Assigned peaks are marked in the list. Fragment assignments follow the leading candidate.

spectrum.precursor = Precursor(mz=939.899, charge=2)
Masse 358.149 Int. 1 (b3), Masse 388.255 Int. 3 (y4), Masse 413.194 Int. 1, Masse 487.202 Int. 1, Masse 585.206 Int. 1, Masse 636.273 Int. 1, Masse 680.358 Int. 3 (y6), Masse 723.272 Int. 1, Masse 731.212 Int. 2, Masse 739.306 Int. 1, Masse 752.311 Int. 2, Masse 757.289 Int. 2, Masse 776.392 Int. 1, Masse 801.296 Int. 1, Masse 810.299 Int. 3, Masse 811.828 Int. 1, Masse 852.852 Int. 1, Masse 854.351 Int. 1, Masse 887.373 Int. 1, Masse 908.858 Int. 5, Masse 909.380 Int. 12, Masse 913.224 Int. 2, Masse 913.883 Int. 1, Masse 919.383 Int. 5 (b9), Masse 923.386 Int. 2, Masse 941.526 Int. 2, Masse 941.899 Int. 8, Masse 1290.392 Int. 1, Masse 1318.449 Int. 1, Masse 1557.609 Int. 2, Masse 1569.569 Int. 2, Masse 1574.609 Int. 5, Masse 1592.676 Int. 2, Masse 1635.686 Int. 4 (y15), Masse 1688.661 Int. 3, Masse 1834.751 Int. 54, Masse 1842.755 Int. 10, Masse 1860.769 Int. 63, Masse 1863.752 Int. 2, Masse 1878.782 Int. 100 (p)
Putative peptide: GWNM[Oxidation]GGTAQELYEAGIK and a calcium ion in place of two protons (+37.947 Da), position not fixed by the fragments
Match confidence: 40%

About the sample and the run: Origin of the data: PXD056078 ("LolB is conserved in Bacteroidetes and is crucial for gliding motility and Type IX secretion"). This sample is of Flavobacterium johnsoniae origin. Digestion of the proteins employed trypsin. Which instrument? timsTOF Pro.